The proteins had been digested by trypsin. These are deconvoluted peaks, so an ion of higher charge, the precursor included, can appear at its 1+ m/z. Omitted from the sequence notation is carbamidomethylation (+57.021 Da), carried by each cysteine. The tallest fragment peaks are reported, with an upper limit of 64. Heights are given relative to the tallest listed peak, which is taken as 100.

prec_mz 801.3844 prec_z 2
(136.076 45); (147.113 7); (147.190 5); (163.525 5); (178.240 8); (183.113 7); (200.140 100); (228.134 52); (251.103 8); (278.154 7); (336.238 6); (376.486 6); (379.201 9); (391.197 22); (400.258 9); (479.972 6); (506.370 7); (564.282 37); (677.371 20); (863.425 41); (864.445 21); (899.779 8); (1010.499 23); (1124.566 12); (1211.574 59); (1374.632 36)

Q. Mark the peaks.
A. {"147.113": "y1", "278.154": "y2", "379.201": "y3", "564.282": "y5", "677.371": "y6", "863.425": "y8", "1010.499": "y9", "1211.574": "y11", "1374.632": "y12", "228.134": "b2", "391.197": "b3", "200.140": "a2", "251.103": "internal YS", "136.076": "imm. Y"}

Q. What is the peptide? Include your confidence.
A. NLYSNFGEIGQTMK (0.99)